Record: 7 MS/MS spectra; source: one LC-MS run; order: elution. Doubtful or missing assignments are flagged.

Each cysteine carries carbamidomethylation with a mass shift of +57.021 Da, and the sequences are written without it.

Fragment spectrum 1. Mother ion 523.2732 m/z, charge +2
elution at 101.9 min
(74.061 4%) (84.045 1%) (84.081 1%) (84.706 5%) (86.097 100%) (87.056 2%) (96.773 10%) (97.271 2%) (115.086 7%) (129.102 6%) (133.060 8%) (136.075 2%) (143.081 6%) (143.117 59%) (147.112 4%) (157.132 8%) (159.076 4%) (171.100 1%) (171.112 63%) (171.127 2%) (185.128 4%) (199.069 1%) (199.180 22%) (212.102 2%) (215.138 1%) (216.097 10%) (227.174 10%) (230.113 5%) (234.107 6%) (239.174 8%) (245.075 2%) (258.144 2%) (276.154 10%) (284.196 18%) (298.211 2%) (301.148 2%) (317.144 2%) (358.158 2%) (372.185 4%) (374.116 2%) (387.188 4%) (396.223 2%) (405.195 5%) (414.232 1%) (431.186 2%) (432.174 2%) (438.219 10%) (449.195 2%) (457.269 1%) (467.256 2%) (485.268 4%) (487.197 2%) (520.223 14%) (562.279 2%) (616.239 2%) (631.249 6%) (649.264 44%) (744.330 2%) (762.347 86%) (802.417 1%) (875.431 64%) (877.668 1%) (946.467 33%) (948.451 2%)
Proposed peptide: VAILEDEEK (confidence 99%)
What each peak is: E-18 immonium = 84.045, K-17 immonium = 84.081, L/I immonium = 86.097, y1-18 = 129.102, a2 = 143.117, y1 = 147.112, int(AI-28) = 157.132, b2 = 171.112, int(AI) = 185.128, int(IL-28) = 199.180, int(IL) = 227.174, int(ED) = 245.075, y2-18 = 258.144, y2 = 276.154, b3 = 284.196, int(AIL) = 298.211, int(LED) = 358.158, int(EDE) = 374.116, y3-18 = 387.188, y3 = 405.195, y7^2+ = 438.219, y4 = 520.223, y5-18 = 631.249, y5 = 649.264, y6-18 = 744.330, y6 = 762.347, y7 = 875.431, y8 = 946.467

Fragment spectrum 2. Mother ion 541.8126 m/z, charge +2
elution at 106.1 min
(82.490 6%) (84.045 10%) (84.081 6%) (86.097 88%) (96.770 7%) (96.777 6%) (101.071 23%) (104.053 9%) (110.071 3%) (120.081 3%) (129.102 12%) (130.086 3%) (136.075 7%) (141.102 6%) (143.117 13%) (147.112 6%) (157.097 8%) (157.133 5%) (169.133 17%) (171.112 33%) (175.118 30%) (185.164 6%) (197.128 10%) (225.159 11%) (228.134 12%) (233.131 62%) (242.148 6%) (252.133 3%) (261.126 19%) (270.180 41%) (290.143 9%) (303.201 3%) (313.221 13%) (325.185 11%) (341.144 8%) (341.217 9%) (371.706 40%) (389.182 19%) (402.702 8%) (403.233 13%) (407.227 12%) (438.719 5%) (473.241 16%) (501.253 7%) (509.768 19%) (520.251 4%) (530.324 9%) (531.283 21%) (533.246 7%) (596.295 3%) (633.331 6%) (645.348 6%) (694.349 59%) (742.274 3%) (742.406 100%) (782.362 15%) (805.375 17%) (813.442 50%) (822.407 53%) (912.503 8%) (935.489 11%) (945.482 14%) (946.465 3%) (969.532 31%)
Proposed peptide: IGVAPDQVGVK (confidence 99%)
What each peak is: Q-17 immonium = 84.045, K-17 immonium = 84.081, L/I immonium = 86.097, Q immonium = 101.071, y1-18 = 129.102, y1-17 = 130.086, a2 = 143.117, y1 = 147.112, int(GV) = 157.097, b2 = 171.112, int(QV) = 228.134, b3 = 270.180, y3 = 303.201, a4 = 313.221, int(GVAP) = 325.185, int(PDQ) = 341.144, b4 = 341.217, y7^2+ = 371.706, y8^2+ = 407.227, y5 = 530.324, y6 = 645.348, y7 = 742.406, y8 = 813.442, y9 = 912.503, y10 = 969.532
Likely interfering peptide: M(+15.99)LQYQIDR, charge 2, m/z 541.77; its peaks: y1 = 175.118, b2 = 261.126, y2 = 290.143, b3 = 389.182, y4 = 531.283, y5 = 694.349, y6 = 822.407, y7 = 935.489

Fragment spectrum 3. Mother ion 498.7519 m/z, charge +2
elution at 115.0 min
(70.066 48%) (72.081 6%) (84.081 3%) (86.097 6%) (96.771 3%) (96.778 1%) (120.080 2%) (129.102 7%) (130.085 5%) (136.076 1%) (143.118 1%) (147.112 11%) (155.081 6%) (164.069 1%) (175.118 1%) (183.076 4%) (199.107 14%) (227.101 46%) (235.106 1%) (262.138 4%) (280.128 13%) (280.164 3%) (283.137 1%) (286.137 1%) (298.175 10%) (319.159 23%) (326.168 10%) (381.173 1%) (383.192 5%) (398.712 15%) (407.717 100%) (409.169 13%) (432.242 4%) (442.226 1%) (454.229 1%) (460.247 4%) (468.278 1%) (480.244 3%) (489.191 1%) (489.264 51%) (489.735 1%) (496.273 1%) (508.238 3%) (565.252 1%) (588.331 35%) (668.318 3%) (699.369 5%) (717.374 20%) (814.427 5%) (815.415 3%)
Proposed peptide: (-17.03)-QAPEVGIGDK (confidence 99%)
What each peak is: P immonium = 70.066, V immonium = 72.081, K-17 immonium = 84.081, L/I immonium = 86.097, y1-18 = 129.102, y1-17 = 130.085, y1 = 147.112, a2 = 155.081, b2 = 183.076, int(PE-28) = 199.107, int(PE) = 227.101, y2 = 262.138, b3 = 280.128, int(EVG) = 286.137, y3 = 319.159, int(PEV) = 326.168, a4 = 381.173, int(PEVG) = 383.192, y8-18^2+ = 398.712, y8^2+ = 407.717, b4 = 409.169, y4 = 432.242, a5 = 480.244, y5 = 489.264, int(PEVGI) = 496.273, b5 = 508.238, y6 = 588.331, y7-18 = 699.369, y7 = 717.374, y8 = 814.427

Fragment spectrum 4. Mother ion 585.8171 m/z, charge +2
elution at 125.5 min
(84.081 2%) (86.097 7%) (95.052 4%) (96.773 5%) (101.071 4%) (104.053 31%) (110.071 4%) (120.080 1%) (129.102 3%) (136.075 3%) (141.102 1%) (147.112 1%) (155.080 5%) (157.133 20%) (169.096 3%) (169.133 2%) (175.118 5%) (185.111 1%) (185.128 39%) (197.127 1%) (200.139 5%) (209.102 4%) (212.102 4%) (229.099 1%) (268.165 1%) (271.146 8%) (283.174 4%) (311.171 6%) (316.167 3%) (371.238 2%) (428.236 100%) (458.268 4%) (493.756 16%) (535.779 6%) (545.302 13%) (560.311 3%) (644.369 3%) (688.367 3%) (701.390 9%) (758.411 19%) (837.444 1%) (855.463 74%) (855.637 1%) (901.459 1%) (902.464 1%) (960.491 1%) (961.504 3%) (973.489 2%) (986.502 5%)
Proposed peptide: ALMPGGVSSPVR (confidence 99%)
What each peak is: L/I immonium = 86.097, M immonium = 104.053, int(PG) = 155.080, a2 = 157.133, int(PV-28) = 169.133, y1 = 175.118, b2 = 185.128, int(PV) = 197.127, int(PGG) = 212.102, int(MP) = 229.099, int(PGGV) = 311.171, b3 = 316.167, y3 = 371.238, y9^2+ = 428.236, y4 = 458.268, y10^2+ = 493.756, y5 = 545.302, y6 = 644.369, y7 = 701.390, y8 = 758.411, y9 = 855.463, y10 = 986.502

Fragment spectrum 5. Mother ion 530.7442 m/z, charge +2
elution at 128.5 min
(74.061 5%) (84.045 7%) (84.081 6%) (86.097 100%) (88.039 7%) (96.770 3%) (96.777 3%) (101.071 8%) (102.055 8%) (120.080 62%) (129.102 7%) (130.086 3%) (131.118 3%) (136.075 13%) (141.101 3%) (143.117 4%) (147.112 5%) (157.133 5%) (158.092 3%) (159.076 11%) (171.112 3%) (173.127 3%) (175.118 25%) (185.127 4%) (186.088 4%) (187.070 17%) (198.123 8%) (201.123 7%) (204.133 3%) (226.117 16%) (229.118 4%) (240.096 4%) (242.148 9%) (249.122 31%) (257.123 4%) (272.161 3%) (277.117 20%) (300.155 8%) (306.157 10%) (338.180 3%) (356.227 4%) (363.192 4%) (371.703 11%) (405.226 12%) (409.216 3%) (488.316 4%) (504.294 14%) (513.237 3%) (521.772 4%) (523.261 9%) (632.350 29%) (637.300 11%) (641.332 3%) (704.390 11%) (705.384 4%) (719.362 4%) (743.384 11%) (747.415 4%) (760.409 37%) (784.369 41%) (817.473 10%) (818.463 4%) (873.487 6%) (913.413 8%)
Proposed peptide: FEFNNAYR (confidence 99%)
What each peak is: E-18 immonium = 84.045, E immonium = 102.055, F immonium = 120.080, Y immonium = 136.075, y1-17 = 158.092, y1 = 175.118, a2 = 249.122, b2 = 277.117, y2 = 338.180, y3 = 409.216, y4 = 523.261, y5 = 637.300, y6 = 784.369, y7 = 913.413

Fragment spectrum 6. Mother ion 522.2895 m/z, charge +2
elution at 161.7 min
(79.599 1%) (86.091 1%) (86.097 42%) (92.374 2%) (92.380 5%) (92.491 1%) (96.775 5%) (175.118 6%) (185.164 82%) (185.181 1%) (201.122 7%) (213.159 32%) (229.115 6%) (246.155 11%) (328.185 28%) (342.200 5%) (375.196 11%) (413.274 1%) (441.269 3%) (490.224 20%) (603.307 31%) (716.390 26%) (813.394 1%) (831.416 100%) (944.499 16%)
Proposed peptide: VLDLLDEAR (confidence 50%); else VIDLLDEAR (confidence 50%)
What each peak is for the leading candidate: L/I immonium = 86.097, y1 = 175.118, a2 = 185.164, int(LD-28) = 201.122, b2 = 213.159, int(LD) = 229.115, y2 = 246.155, b3 = 328.185, int(LDL) = 342.200, y3 = 375.196, a4 = 413.274, b4 = 441.269, y4 = 490.224, y5 = 603.307, y6 = 716.390, y7 = 831.416, y8 = 944.499

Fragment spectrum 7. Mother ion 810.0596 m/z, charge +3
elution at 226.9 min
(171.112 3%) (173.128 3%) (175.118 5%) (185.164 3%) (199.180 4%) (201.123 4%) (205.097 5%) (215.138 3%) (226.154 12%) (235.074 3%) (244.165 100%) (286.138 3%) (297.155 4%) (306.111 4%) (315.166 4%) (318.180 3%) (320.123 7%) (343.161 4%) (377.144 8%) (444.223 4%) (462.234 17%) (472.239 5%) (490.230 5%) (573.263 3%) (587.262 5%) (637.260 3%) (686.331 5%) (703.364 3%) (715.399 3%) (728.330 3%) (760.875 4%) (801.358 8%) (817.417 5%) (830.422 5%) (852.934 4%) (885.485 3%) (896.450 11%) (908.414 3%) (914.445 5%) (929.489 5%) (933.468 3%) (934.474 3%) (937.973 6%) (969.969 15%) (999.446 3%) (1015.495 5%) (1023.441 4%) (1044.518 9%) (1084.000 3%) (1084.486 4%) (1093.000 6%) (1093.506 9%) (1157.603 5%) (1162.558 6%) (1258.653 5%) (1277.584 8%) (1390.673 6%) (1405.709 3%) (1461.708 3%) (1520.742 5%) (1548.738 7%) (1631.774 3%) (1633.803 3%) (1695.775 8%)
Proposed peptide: FGDGIM(+15.99)SAIDFTLDVDKVEDPK (confidence 70%); else FGDGIM(+15.99)SAIDFTIDVDKVEDPK (confidence 30%)
What each peak is for the leading candidate: int(GI) = 171.112, b2 = 205.097, int(TL) = 215.138, y2-18 = 226.154, int(M(+15.99)S) = 235.074, y2 = 244.165, int(DGI) = 286.138, int(M(+15.99)SA) = 306.111, b3 = 320.123, int(GDGI) = 343.161, b4 = 377.144, a5 = 462.234, int(DKVE) = 472.239, b5 = 490.230, b6-64 = 573.263, b6 = 637.260, y12^2+ = 703.364, y6 = 715.399, y13^2+ = 760.875, y14^2+ = 817.417, y7 = 830.422, y15^2+ = 852.934, y16^2+ = 896.450, b9 = 908.414, y8 = 929.489, y17-64^2+ = 937.973, y17^2+ = 969.969, b10 = 1023.441, y9 = 1044.518, b20-18^2+ = 1084.000, b20-17^2+ = 1084.486, b20^2+ = 1093.000, b20^2+ 13C = 1093.506, y10 = 1157.603, y11 = 1258.653, y12 = 1405.709, y13 = 1520.742

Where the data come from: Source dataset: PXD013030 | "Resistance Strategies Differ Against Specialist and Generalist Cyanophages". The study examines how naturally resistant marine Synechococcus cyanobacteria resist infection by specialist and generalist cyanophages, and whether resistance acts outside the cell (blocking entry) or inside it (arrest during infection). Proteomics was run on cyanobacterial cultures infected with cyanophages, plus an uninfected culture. Recorded for this sample: organism: Synechococcus; treatment: cyanophage infection. Digest: trypsin. Instrument used: Q Exactive. Fragmentation used: HCD.